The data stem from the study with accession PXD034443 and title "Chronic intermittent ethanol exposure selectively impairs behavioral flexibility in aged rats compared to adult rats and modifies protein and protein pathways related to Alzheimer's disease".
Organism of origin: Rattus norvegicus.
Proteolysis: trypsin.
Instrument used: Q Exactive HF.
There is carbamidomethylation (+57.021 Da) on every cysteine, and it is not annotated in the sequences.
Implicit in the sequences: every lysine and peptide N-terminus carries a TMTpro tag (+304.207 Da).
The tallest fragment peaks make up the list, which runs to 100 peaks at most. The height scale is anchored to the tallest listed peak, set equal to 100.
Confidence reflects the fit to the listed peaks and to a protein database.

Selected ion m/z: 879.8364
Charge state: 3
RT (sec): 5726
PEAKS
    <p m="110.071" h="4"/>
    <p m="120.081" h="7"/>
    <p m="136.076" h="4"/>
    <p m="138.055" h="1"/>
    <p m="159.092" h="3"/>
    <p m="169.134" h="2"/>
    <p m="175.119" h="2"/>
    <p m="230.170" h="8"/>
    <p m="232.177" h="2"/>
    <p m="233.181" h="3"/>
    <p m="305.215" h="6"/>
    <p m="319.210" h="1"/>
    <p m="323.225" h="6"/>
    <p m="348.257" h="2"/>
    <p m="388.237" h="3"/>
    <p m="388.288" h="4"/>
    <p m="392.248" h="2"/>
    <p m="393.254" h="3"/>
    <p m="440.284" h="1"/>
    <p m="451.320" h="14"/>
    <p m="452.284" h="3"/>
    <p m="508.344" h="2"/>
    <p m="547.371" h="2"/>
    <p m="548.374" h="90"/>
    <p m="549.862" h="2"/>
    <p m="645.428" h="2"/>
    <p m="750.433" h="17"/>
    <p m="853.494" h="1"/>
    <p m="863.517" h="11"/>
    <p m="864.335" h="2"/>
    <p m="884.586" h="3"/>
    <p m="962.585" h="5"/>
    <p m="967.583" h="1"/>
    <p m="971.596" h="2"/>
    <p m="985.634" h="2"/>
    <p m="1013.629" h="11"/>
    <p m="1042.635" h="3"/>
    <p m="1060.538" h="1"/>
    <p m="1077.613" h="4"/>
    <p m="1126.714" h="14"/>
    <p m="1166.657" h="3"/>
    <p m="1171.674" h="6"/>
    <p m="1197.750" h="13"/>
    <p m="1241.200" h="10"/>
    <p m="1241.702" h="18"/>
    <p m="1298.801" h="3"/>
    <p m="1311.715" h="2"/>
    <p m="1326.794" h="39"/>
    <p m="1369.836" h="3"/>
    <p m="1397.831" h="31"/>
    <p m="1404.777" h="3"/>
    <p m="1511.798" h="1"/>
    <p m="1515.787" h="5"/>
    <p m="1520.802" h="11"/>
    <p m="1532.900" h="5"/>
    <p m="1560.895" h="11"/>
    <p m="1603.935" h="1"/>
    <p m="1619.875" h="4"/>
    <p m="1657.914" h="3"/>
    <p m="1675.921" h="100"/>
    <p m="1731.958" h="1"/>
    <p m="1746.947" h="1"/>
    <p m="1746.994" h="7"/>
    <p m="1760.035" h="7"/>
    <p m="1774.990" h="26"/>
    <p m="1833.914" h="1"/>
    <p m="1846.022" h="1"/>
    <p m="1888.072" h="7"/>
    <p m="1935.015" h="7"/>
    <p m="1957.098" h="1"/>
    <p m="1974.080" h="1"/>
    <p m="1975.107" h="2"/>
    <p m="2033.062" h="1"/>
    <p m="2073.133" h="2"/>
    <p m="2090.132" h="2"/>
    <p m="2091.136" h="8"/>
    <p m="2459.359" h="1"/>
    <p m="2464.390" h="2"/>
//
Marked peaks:
| m/z | ion |
|---|---|
| 451.32 | y1 |
| 548.37 | y2 |
| 750.43 | y4 |
| 863.52 | y5 |
| 962.59 | y6 |
| 1077.61 | y7 |
| 1311.72 | y9 |
| 1511.80 | y11 |
| 452.28 | b1 |
| 884.59 | b2 |
| 1013.63 | b3 |
| 1126.71 | b4 |
| 1197.75 | b5 |
| 1326.79 | b6 |
| 1397.83 | b7 |
| 1560.90 | b8 |
| 1675.92 | b9 |
| 1774.99 | b10 |
| 1888.07 | b11 |
| 1975.11 | b12 |
| 2090.13 | b13 |
| 1657.91 | b9-H2O |
| 1957.10 | b12-H2O |
| 985.63 | a3 |
| 1298.80 | a6 |
| 1369.84 | a7 |
| 1532.90 | a8 |
| 1746.99 | a10 |
| 120.08 | F immonium |
| 136.08 | Y immonium |
| 305.22 | whole tag |
Possible peptides: {"FKEIAEAYDVLSDPK": "99%"}
Formula: C103[13C]21H196N20[15N]6O35 | Monoisotopic mass: 2636.4883 Da | Explained intensity: 74% | Protein's organism: Rattus norvegicus | Neutral mass: 2636.487 Da